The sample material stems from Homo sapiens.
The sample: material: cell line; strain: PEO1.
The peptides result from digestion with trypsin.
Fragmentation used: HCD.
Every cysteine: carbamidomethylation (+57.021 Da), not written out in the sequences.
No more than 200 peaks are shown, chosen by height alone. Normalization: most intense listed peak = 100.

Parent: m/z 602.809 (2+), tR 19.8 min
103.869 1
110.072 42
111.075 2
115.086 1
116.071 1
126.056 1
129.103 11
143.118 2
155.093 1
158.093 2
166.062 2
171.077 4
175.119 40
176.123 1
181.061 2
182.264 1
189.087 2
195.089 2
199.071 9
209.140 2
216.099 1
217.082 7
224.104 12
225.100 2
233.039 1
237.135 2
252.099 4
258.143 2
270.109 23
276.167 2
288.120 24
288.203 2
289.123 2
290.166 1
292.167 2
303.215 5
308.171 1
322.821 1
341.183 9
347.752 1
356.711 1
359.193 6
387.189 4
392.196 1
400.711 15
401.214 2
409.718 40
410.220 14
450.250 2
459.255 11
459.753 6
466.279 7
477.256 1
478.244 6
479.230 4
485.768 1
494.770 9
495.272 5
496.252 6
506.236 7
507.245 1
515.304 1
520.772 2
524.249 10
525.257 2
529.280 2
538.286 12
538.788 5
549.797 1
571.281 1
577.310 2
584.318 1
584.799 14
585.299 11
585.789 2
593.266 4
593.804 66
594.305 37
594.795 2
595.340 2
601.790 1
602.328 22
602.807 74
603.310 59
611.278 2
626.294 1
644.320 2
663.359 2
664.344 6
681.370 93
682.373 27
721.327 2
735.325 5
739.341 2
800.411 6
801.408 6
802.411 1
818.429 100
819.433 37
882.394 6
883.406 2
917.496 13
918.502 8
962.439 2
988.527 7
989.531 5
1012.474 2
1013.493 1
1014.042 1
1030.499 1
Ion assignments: y1+ 175.119, y2+ 303.215, y3+ 466.279, y5+ 681.370, y6+ 818.429, y6++ 409.718, y7+ 917.496, y7++ 459.255, y8+ 988.527, y8++ 494.770, y9++ 538.286, b2+ 217.082, b3+ 288.120, b4+ 387.189, b5+ 524.249, b6+ 611.278, b7+ 739.341, b9+ 1030.499, y1-NH3+ 158.093, y4-NH3+ 577.310, y5-H2O+ 663.359, y5-NH3+ 664.344, y6-H2O+ 800.411, y6-NH3+ 801.408, y6-H2O++ 400.711, y7-H2O++ 450.250, y8-H2O++ 485.768, y9-H2O++ 529.280, b2-H2O+ 199.071, b3-H2O+ 270.109, b5-H2O+ 506.236, b6-H2O+ 593.266, b7-H2O+ 721.327, a2+ 189.087, a4+ 359.193, a5+ 496.252, p-H2O++ 593.804, p++ 602.807, int VH-CO 209.140, int SQ 216.099, int HS 225.100, int VH 237.135, int YK 292.167, int AVH 308.171, imm. H 110.072, imm. H isotope 111.075, y1+ isotope 176.123, b3+ isotope 289.123, y6-H2O++ isotope 401.214, y6++ isotope 410.220, y7++ isotope 459.753, y8++ isotope 495.272, b5+ isotope 525.257, y9++ isotope 538.788, p-H2O++ isotope 594.305, p++ isotope 603.310, y5+ isotope 682.373, y6-NH3+ isotope 802.411, y6+ isotope 819.433, y7+ isotope 918.502, y8+ isotope 989.531
Peptide call: ESAVHSQYKR (0.99)
Chemical formula: C51H81N17O17
Bonds covered: 9 of 9
Observed mass: 1203.603 Da